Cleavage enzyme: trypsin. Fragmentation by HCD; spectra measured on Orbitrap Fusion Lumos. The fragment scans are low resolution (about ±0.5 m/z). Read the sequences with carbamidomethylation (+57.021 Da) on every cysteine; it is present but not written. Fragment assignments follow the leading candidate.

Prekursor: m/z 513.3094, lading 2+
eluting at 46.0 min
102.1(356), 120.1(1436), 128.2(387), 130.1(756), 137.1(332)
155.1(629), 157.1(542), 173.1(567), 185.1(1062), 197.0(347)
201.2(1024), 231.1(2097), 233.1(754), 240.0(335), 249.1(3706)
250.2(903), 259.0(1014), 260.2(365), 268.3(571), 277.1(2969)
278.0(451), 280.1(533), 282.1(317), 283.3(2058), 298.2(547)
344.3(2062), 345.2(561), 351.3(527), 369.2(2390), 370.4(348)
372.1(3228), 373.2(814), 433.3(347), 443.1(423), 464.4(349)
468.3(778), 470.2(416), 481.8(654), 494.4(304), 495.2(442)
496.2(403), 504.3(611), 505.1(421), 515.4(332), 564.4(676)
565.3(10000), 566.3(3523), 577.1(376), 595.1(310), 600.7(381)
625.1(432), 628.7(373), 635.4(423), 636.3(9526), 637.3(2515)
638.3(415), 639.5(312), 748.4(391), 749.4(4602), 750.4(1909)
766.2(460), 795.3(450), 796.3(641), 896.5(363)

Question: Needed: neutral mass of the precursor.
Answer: 1024.604 Da, where the mass equals 2 times (m/z − 1.00728).

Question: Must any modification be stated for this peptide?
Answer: The answer is yes: a heavy SILAC label on K9.

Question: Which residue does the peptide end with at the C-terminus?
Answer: Lysine (K).

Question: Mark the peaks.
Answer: [(155.1, "y1 +K[Label:13C(6)15N(2)]"), (369.2, "y3 +TL"), (468.3, "y4 +V"), (565.3, "y5 +P"), (283.3, "y5++"), (636.3, "y6 +A"), (749.4, "y7 +I"), (896.5, "y8 +F"), (277.1, "b2 +EF"), (137.1, "y1-H2O"), (351.3, "y3-H2O"), (259.0, "b2-H2O"), (372.1, "b3-H2O"), (443.1, "b4-H2O"), (249.1, "a2"), (120.1, "F immonium"), (370.4, "y3 13C"), (373.2, "b3-H2O 13C"), (566.3, "y5 13C"), (637.3, "y6 13C"), (750.4, "y7 13C")]

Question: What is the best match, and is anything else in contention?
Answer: EFIAPVTLK[Label:13C(6)15N(2)] (firm, 99%)